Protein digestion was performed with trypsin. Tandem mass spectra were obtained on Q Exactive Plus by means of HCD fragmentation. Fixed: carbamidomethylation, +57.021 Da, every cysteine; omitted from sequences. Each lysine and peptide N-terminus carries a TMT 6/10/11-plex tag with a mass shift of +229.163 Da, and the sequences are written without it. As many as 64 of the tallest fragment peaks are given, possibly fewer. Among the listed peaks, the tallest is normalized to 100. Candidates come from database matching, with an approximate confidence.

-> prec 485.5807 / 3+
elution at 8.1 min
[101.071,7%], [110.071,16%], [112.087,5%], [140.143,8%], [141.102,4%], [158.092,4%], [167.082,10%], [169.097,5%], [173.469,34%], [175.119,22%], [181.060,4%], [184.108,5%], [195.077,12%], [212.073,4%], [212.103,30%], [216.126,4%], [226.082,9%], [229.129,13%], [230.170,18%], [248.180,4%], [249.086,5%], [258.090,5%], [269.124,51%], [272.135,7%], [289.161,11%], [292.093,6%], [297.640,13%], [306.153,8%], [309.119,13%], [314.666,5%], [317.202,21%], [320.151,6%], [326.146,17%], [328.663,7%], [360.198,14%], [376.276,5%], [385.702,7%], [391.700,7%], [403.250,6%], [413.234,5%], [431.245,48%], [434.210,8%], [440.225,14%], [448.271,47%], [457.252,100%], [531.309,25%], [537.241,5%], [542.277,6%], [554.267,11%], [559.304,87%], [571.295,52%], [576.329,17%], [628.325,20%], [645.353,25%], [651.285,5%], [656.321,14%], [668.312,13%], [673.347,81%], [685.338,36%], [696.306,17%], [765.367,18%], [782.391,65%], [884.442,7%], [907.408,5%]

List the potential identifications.
SNQNPNNPANR
Estimated probability: 0.99

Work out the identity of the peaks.
immonium Q	101.071
immonium R-NH3	112.087
PA-CO internal	141.102
y1-NH3	158.092
PA internal	169.097
y1	175.119
NP-CO internal	184.108
NP internal	212.103
y4++	229.129
intact tag	230.170
y2-NH3	272.135
y2	289.161
b1	317.202
NPN internal	326.146
y3	360.198
y7++	391.700
a2	403.250
b2-H2O	413.234
b2	431.245
y4-NH3	440.225
y4	457.252
a3	531.309
b3-NH3	542.277
y5-NH3	554.267
b3	559.304
y5	571.295
a4	645.353
b4-NH3	656.321
y6-NH3	668.312
b4	673.347
y6	685.338
y7-NH3	765.367
y7	782.391
b6	884.442

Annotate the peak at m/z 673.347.
At m/z 673.347 the ion is b4, which denotes the first 4 residues (SNQN), charge 1+.

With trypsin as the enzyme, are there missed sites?
Missed sites: 0.

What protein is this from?
Putative RNA binding protein (CTHT_0014730, G0S1T3, Chaetomium thermophilum), residues 492 to 502.

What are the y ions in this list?
y1, y2, y3, y4, y5, y6 and y7.